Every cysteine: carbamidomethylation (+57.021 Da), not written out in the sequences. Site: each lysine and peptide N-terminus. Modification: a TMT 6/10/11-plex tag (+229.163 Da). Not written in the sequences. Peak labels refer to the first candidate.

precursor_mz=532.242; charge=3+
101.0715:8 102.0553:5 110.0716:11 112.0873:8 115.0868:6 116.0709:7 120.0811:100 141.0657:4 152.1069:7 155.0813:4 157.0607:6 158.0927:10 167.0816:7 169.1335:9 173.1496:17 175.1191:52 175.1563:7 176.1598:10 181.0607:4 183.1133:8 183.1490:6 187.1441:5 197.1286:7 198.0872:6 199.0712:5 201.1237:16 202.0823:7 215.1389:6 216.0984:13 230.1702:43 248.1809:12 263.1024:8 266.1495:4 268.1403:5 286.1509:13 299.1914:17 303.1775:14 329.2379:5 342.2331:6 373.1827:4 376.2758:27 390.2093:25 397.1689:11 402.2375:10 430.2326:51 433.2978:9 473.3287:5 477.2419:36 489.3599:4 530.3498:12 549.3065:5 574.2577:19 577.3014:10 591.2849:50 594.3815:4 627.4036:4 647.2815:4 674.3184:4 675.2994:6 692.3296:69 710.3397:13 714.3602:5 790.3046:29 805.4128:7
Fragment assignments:
175.1191 → y1
303.1775 → y2
390.2093 → y3
477.2419 → y4
591.2849 → y5
692.3296 → y6
805.4128 → y7
397.1689 → b1
790.3046 → b4
158.0927 → y1-NH3
286.1509 → y2-NH3
373.1827 → y3-NH3
574.2577 → y5-NH3
674.3184 → y6-H2O
430.2326 → b2-H3PO4
577.3014 → b3-H3PO4
647.2815 → a3
187.1441 → int(LT-CO)
197.1286 → int(LT-H2O)
198.0872 → int(TN-H2O)
202.0823 → int(NS)
215.1389 → int(LT)
216.0984 → int(TN)
263.1024 → int(FD)
101.0715 → imm Q
112.0873 → imm R-NH3
120.0811 → imm F
230.1702 → tag ion
Sequences that fit:
1. S[+79.9663]MFDLTNSSQR, secure, 99%
PTMs: phosphorylation on S1; Theoretical neutral mass: 1593.7061 Da; Observed mass: 1593.704 Da

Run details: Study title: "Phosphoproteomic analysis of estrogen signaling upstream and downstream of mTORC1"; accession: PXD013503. Sample: Homo sapiens. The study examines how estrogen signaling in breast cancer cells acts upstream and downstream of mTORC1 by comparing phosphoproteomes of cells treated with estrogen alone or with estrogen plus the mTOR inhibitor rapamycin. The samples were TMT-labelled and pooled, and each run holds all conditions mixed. Instrument = Q Exactive.